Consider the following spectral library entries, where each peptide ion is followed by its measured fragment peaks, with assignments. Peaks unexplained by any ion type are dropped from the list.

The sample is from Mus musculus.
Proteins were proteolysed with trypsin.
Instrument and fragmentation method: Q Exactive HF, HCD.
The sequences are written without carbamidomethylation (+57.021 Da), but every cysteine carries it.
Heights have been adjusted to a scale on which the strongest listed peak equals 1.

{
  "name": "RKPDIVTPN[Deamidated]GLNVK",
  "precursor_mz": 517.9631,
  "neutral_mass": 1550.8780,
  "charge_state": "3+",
  "mass_to_charge": [129.102,130.086,147.112,249.144,342.213,360.222,371.707,497.286,530.327,610.367,645.354,681.435,709.436,742.406],
  "rel": [0.618,0.216,0.547,0.155,0.251,0.135,0.542,0.632,0.333,0.237,0.674,0.186,0.143,1.000],
  "label": ["y1-H2O","y1-NH3","y1","b4++","y3-H2O","y3","y7++","b4","y5","b5","y6","a6","b6","y7"]
}
Match probability: 0.99

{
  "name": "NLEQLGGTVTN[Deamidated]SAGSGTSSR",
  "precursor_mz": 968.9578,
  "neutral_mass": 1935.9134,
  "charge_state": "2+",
  "mass_to_charge": [175.119,200.139,228.133,242.149,339.168,357.177,651.315,722.329,809.374,924.406,1025.455,1124.525,1282.598,1339.617,1452.682],
  "rel": [0.806,0.310,0.970,0.199,0.238,0.583,0.183,0.565,1.000,0.676,0.652,0.219,0.284,0.874,0.190],
  "label": ["y1","a2","b2","int. QL","b3-H2O","b3","y7","y8","y9","y10","y11","y12","y14","y15","y16"]
}
Match probability: 0.99